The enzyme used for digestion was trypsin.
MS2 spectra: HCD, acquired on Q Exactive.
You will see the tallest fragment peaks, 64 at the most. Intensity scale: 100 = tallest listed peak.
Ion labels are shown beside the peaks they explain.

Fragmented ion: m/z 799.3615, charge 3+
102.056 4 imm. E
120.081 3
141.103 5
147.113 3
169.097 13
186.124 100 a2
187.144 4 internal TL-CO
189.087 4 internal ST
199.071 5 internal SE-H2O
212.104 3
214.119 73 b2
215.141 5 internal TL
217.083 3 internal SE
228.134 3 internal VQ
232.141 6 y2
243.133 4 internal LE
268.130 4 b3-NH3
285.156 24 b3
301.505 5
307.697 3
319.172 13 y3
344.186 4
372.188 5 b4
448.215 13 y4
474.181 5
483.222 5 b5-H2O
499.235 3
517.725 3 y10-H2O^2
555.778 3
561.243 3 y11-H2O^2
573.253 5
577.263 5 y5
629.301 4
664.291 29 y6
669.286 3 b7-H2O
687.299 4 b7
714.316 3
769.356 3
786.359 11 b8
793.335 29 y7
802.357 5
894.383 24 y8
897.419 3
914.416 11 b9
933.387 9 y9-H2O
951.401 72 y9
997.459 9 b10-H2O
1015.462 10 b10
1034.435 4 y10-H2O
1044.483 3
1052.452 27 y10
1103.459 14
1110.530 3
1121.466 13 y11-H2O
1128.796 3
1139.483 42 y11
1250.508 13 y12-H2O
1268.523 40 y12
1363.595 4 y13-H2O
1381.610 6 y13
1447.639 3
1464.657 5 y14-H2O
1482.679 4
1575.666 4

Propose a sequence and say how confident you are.
NVASEGEVQTLESTGTESEESGR
Confidence: 99%

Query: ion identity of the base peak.
m/z 186.124 represents a2, namely the first 2 residues (NV), charge 1+, minus CO.

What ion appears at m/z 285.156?
Ion b3 is the peak at m/z 285.156: the first 3 residues (NVA), charge 1+.